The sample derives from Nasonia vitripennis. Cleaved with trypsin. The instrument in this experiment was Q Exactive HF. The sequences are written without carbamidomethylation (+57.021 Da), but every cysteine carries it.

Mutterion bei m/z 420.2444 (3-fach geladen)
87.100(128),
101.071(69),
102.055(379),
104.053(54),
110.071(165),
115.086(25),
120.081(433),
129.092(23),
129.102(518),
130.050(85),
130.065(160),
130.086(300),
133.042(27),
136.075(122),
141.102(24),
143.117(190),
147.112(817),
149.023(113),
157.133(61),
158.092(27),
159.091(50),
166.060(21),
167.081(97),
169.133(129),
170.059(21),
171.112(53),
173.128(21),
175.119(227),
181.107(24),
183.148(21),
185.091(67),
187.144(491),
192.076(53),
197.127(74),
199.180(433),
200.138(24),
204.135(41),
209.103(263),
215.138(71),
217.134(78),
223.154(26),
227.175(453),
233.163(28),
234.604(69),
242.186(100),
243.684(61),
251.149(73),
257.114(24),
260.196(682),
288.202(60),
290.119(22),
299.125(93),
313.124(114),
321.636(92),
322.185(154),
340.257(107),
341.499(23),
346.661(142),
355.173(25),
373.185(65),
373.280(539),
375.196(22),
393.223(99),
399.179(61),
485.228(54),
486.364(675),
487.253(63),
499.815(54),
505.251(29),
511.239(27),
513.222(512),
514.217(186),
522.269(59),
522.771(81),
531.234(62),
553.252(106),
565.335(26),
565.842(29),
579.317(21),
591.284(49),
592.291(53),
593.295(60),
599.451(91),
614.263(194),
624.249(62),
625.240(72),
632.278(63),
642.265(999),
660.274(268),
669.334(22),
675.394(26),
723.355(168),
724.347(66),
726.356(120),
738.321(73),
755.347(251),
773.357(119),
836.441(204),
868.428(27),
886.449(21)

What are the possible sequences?
#1 EMRNELILLK (prob. 0.99)

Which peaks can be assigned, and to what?
147.11 [y1] | 260.20 [y2] | 373.28 [y3] | 187.14 [y3²⁺] | 486.36 [y4] | 243.68 [y4²⁺] | 599.45 [y5] | 499.82 [y8²⁺] | 565.34 [y9²⁺] | 531.23 [b4] | 660.27 [b5] | 773.36 [b6] | 886.45 [b7] | 129.10 [y1-H2O] | 130.09 [y1-NH3] | 242.19 [y2-H2O] | 399.18 [b3-H2O] | 513.22 [b4-H2O] | 257.11 [b4-H2O²⁺] | 642.27 [b5-H2O] | 321.64 [b5-H2O²⁺] | 755.35 [b6-H2O] | 868.43 [b7-H2O] | 102.06 [a1] | 632.28 [a5] | 199.18 [internal LI-CO] | 227.18 [internal LI] | 340.26 [internal LIL] | 104.05 [M immonium] | 565.84 [y9²⁺+i]
Further peaks fit a co-eluting peptide: TIAHLGLCAFR [z=3] - 175.12 [y1] | 215.14 [b2] | 322.19 [y2] | 393.22 [y3] | 553.25 [y4] | 723.36 [y6] | 836.44 [y7]